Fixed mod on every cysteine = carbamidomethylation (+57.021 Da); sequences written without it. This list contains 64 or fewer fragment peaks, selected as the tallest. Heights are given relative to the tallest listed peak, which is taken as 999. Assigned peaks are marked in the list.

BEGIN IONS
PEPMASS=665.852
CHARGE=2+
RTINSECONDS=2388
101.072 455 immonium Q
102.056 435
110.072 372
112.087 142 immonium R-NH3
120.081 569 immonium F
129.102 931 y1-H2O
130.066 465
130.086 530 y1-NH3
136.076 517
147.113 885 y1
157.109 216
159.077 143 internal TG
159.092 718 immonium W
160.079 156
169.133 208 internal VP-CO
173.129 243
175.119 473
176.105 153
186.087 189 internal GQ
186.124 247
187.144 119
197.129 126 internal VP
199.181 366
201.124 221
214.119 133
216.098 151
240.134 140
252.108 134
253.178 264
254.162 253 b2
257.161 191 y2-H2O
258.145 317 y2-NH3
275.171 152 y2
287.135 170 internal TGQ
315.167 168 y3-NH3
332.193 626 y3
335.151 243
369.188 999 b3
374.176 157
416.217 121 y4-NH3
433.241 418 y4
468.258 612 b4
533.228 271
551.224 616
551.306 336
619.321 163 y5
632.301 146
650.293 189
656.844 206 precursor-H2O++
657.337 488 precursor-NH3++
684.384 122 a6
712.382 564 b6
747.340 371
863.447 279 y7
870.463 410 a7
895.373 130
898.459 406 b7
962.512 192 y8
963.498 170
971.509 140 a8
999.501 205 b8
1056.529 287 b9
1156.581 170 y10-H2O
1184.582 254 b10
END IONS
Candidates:
  RPDVPFWTGQK: confident, 99%
Cleavages seen: 8 of 10
Order not fixed by the main ion series: R1-P2, P5-F6

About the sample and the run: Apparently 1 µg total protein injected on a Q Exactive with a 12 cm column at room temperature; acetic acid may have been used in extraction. The proteins had been digested by trypsin. Spectra were acquired by HCD fragmentation.